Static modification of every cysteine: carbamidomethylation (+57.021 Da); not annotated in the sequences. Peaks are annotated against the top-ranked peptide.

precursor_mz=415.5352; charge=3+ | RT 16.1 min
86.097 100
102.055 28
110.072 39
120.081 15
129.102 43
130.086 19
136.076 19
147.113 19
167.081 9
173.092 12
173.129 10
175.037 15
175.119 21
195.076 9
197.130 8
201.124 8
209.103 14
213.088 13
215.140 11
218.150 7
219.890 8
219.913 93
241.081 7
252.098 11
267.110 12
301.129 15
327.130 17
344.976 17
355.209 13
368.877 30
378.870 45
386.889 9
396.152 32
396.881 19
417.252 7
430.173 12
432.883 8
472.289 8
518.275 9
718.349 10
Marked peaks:
- 147.113: y1
- 218.150: y2
- 355.209: y3
- 518.275: y4
- 718.349: y6
- 213.088: b2
- 327.130: b4
- 129.102: y1-H2O
- 130.086: y1-NH3
- 201.124: y2-NH3
- 195.076: b2-H2O
- 252.098: b3-H2O
- 396.152: b5-H2O
- 209.103: internal HA
- 301.129: internal YH
- 430.173: internal EYH
- 86.097: imm(L/I)
- 102.055: imm(E)
- 110.072: imm(H)
- 136.076: imm(Y)
Rank 1: [Delta:H(2)C(2)]-EGGGSLAEYHAK [more likely than not, 80%]

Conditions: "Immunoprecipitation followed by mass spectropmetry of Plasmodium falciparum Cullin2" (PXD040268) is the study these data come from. Source organism: Plasmodium falciparum 3D7. Recorded for this sample: material: asexual blood-stage parasites (saponin-isolated); genotype: PfCullin-2-cDDHA knock-in (HA-tagged); treatment: bait PfCullin-2-HA; extract: anti-HA immunoprecipitate. Proteins were digested with trypsin. The fragmentation method was HCD, and the measurements were made on Q Exactive HF.